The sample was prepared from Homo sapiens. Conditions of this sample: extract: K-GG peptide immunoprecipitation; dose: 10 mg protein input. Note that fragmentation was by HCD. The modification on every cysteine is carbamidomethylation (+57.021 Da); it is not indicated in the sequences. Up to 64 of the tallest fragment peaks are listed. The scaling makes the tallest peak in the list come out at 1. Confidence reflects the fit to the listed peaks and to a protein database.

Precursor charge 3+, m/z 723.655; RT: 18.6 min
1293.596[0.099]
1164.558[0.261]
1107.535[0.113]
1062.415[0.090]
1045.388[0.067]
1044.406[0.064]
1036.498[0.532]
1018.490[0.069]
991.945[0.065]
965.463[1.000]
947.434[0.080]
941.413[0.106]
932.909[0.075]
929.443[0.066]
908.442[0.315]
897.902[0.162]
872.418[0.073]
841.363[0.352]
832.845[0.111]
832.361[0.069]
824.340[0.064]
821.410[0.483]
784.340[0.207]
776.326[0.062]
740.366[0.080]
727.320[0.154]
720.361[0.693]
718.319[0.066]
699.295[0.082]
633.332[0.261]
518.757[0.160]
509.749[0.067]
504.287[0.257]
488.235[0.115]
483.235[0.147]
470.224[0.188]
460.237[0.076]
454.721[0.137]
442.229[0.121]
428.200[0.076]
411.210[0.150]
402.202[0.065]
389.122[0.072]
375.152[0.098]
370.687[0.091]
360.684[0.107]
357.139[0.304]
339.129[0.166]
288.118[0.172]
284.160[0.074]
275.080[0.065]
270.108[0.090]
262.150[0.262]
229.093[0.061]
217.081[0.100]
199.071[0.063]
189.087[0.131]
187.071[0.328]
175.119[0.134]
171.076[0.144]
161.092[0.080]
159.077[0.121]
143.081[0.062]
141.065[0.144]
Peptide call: ADTSLNNCEGAAGSTSEKSRN (high, 99%)
Modified residues: only the fixed ones | Chemical formula: C82H137N29O38S | Theoretical neutral mass: 2167.9400 Da | Matched intensity: 86% | Backbone bonds with an ion: 16 of 20 | Organism: Homo sapiens | Order taken from the database: A1-D2, K18-N21
Peak labels: int. AA at 143.08, a2 at 159.08, int. TS-CO at 161.09, int. TS-H2O at 171.08, b2 at 187.07, int. TS at 189.09, int. DT-H2O at 199.07, int. DT at 217.08, int. NN at 229.09, b3-H2O at 270.11, int. NC at 275.08, b3 at 288.12, b4-H2O at 357.14, y6(2+) at 360.68, b4 at 375.15, int. NNC at 389.12, y7-H2O(2+) at 402.20, y7(2+) at 411.21, y8(2+) at 454.72, a5 at 460.24, b5-H2O at 470.22, y9(2+) at 483.24, b5 at 488.24, y4 at 504.29, y10-H2O(2+) at 509.75, y10(2+) at 518.76, y5 at 633.33, b7-NH3 at 699.30, y14-H2O(2+) at 718.32, y6 at 720.36, y14(2+) at 727.32, y15(2+) at 784.34, y7 at 821.41, y16-H2O(2+) at 832.36, y16-NH3(2+) at 832.85, y16(2+) at 841.36, y17(2+) at 897.90, y8 at 908.44, y18-NH3(2+) at 932.91, y18(2+) at 941.41, y9 at 965.46, y19(2+) at 991.95, y10-H2O at 1018.49, y10 at 1036.50, b10-H2O at 1044.41, b10-NH3 at 1045.39, b10 at 1062.42, y11 at 1107.54, y12 at 1164.56, y13 at 1293.60